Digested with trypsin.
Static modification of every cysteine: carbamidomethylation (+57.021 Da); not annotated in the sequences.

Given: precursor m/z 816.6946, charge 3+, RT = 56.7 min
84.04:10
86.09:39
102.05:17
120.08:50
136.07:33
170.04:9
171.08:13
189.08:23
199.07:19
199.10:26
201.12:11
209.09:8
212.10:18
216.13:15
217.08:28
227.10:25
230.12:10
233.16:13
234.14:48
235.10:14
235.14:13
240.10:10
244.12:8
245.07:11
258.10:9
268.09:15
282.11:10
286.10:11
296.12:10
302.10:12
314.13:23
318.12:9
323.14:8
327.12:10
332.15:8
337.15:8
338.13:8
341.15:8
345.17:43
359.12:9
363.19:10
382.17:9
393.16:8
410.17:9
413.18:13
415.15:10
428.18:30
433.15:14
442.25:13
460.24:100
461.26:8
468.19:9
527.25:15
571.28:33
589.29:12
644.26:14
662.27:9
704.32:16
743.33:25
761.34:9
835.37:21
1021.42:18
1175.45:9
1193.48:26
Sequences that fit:
1. DTSEQTVYAFLGDGEMDEPESK (0.99)
Mods: none
Chemical formula: C103H154N24O43S
Precursor mass error: +12.1 ppm
Share of listed intensity explained: 58%
Bonds covered: 12 of 21
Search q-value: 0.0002
Measured neutral mass: 2447.062 Da
Residues whose order the peaks leave open: D1-T2, S3-E4, Q5-T6, Y8-L11, G12-D13, G14-E15, S21-K22
Annotation: 84.04: immonium E-H2O; 86.09: immonium L/I; 189.08: a2; 199.07: b2-H2O; 212.10: int QT-H2O; 216.13: y2-H2O; 217.08: b2; 230.12: int QT; 234.14: y2; 235.14: y2 isotope; 245.07: int DE; 286.10: b3-H2O; 302.10: int DGE; 345.17: y3-H2O; 359.12: int GDGE; 363.19: y3; 415.15: b4-H2O; 433.15: b4; 442.25: y4-H2O; 460.24: y4; 571.28: y5-H2O; 589.29: y5; 644.26: b6-H2O; 662.27: b6; 704.32: y6; 743.33: b7-H2O; 761.34: b7; 835.37: y7; 1021.42: y9; 1175.45: y11-H2O; 1193.48: y11